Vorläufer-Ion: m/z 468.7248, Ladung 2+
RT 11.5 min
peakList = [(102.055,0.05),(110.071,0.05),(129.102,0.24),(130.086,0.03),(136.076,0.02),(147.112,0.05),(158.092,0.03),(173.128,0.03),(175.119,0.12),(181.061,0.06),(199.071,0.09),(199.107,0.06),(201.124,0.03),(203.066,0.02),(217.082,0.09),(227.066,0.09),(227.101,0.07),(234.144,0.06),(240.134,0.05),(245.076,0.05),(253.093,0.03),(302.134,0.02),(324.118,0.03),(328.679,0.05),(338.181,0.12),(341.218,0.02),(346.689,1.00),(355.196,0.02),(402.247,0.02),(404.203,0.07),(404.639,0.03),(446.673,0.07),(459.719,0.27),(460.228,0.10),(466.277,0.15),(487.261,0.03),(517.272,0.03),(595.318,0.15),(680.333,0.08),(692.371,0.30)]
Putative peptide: EDPEKYR (99%)
Share of listed intensity explained: 69%; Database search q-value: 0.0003; Observed mass: 935.435 Da; Residues the ladder does not order: none
Peak assignments:
102.055,a1
136.076,Y immonium
158.092,y1-NH3
175.119,y1
199.107,PE-CO internal
217.082,a2
227.066,b2-H2O
227.101,PE internal
245.076,b2
324.118,b3-H2O
338.181,y2
346.689,y5^2+
355.196,PEK internal
404.203,y6^2+
459.719,precursor-H2O^2+
466.277,y3
595.318,y4
692.371,y5

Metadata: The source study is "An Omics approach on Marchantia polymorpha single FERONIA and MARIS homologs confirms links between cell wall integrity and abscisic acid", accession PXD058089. The sample was prepared from Marchantia polymorpha. The sample: run type: fraction series; material: thallus with rhizoids; pooled conditions: Tak-1, Tak-2, Mpfer-1, Mpmri-1; extract: strong cation exchange fractionation; fraction: SCX fraction 7. The protein sample was treated with trypsin for digestion. Run on Q Exactive Plus, fragmented with HCD.